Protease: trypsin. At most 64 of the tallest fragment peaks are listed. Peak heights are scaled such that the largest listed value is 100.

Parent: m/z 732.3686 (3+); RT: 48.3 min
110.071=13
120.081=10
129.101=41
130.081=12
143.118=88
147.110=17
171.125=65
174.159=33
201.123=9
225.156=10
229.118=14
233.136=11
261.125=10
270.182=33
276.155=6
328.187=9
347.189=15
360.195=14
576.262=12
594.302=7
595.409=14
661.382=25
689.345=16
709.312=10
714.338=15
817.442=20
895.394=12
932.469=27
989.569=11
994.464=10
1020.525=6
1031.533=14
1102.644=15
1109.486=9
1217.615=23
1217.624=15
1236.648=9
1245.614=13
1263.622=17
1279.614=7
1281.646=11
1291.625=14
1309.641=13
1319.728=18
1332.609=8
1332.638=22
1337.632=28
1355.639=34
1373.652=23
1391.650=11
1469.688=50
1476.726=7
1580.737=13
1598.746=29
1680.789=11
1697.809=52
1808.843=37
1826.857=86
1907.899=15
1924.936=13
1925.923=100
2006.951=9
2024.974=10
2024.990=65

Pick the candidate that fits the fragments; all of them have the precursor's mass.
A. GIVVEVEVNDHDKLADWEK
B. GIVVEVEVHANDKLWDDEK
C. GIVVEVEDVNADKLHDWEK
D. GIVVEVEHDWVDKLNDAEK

D; GIVVEVEHDWVDKLNDAEK.

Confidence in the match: almost certain
Fragment ions:
imm(H): 110.071
y1-H2O: 129.101
a2: 143.118
internal VE-CO: 201.123
internal VE: 229.118
b3: 270.182
y2: 276.155
internal VVE: 328.187
y3: 347.189
y5: 576.262
y6: 689.345
y7: 817.442
y8: 932.469
y9: 1031.533
y10: 1217.615
b11-H2O: 1245.614
y11: 1332.638
y12: 1469.688
y13-H2O: 1580.737
y13: 1598.746
y14-NH3: 1680.789
y14: 1697.809
y15-H2O: 1808.843
y15: 1826.857
y16-H2O: 1907.899
y16: 1925.923
y17: 2024.990